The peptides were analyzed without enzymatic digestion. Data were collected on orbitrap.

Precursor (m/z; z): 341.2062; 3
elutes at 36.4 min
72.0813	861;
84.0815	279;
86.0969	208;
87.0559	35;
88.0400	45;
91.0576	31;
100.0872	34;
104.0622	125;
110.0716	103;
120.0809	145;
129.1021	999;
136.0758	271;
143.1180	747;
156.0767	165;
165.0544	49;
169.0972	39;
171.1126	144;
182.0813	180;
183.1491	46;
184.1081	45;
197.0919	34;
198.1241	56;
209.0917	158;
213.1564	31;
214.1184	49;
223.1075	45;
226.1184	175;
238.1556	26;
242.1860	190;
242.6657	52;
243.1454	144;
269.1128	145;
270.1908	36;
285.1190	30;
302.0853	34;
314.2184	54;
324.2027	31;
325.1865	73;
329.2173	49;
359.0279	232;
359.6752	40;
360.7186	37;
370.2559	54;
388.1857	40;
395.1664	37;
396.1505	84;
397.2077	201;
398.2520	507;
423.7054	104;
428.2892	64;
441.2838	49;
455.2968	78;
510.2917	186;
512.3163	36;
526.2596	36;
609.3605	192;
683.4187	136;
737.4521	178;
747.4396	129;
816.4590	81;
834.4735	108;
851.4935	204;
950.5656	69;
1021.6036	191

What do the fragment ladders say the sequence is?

Precursor record: m/z 341.2062 | charge 3+ | neutral mass 1020.597 Da.

y series, C-terminal residue first, counted from water plus a proton (19.018):
y1 182.0813: +163.0635 = Y
y2 269.1128: +87.0315 = S
y3 397.2077: +128.0949 = K
y4 510.2917: +113.0840 = L/I
y5 609.3605: +99.0688 = V
y6 737.4521: +128.0916 = K
y7 851.4935: +114.0414 = N
y8 950.5656: +99.0721 = V
End of the y ladder to MH+: 71.04 = A

b series, reading in from the N-terminus, initial value a proton (1.007):
b2 171.1126: +170.1053 = tentatively A + V, or G + L/I, order unknown
b 512.3163: +341.2037 = a gap (residues unknown)

matched_peptide = AVNKVIKSY; calculated_mass = 1020.597 Da. The steps do not tell L from I, so the letters chosen there are not shown by the ladders.

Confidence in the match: 99%
Peak annotations: 72.0813 Imm-V, 84.0815 Imm-K-NH3, 86.0969 Imm-L/I, 87.0559 Imm-N, 136.0758 Imm-Y, 143.1180 a2, 171.1126 b2, 182.0813 y1, 198.1241 b4-H2O++, 214.1184 int. VN, 242.1860 int. IK, 243.1454 int. NK, 269.1128 y2, 329.2173 int. IKS, 360.7186 y6-NH3++, 397.2077 y3, 428.2892 int. VIKS, 441.2838 int. VNKV, 455.2968 int. NKVI, 510.2917 y4, 512.3163 b5, 609.3605 y5, 737.4521 y6, 834.4735 y7-NH3, 851.4935 y7, 950.5656 y8, 1021.6036 parent